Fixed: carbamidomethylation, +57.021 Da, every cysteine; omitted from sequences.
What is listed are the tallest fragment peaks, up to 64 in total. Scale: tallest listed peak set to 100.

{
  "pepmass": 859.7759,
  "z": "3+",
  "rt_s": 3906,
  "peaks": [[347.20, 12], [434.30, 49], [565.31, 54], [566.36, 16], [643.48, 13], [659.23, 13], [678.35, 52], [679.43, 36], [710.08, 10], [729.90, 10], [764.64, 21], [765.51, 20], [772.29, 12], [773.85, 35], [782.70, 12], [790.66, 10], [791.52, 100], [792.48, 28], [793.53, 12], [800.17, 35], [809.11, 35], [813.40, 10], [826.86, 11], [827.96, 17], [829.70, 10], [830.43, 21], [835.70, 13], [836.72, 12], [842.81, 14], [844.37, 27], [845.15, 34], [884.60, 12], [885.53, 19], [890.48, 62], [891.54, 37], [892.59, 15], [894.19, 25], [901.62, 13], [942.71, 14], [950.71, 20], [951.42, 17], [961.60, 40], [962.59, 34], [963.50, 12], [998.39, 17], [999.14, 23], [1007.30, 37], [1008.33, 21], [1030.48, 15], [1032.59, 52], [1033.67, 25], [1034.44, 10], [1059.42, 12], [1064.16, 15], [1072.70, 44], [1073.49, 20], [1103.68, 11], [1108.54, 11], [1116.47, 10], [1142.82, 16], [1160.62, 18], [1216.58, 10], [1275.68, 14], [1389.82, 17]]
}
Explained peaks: 347.20 y3+, 434.30 y4+, 565.31 y5+, 566.36 y5+ isotope, 659.23 b7+, 678.35 y6+, 764.64 b17-H2O++, 773.85 b17++, 791.52 y7+, 792.48 y7+ isotope, 809.11 b18++, 813.40 b9-NH3+, 830.43 b9+, 844.37 b19++, 890.48 y8+, 891.54 y8+ isotope, 894.19 b20++, 901.62 b10+, 950.71 b21++, 961.60 y9+, 1007.30 b22++, 1032.59 y10+, 1033.67 y10+ isotope, 1072.70 b23++, 1103.68 y11+, 1160.62 y12+, 1275.68 y13+, 1389.82 y14+
Leading candidate: KDGSVTAGNASSLNDGAAAVLLMSAEK (0.50); KDGSVTAGNASSINDGAAAVLLMSAEK (0.50)
These differ only by I and L, which have the same mass.
Observed mass: 2576.306 Da

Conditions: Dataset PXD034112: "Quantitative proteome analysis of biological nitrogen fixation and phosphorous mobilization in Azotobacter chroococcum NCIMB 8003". Experimental condition: organism: Azotobacter chroococcum; strain: NCIMB 8003; material: cells. The peptides result from digestion with trypsin. Peptides were fragmented with CID and the spectra were recorded on Orbitrap Fusion. Fragments were measured at unit resolution, so match them within 0.5 m/z.